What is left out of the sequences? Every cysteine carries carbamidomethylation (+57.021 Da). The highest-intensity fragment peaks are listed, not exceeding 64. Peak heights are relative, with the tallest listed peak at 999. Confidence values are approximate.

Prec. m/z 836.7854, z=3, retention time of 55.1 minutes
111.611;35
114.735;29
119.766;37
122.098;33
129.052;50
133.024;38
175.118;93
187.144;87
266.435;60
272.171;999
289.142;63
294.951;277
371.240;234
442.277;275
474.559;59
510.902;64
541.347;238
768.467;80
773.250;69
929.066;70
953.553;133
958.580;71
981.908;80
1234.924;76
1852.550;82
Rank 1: TINDLNQQVWTLQGQNLVAVPR isolated at M+1
Confidence: very likely, 90%
Not ruled out: nothing close
Mods: none
Protein: Interleukin-36 gamma (IL36G, Q9NZH8)
Location: 26-47
Protein's organism: Homo sapiens
Observed mass: 2507.334 Da (M+1 peak)
Order not fixed by the main ion series: T1-Q13, G14-Q15, N16-L17
Assignments: 175.118 = y1+, 272.171 = y2+, 371.240 = y3+, 442.277 = y4+, 541.347 = y5+, 768.467 = y7+, 953.553 = y9+, 187.144 = a2+

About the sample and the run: Sample: Homo sapiens. Which fragmentation method? HCD.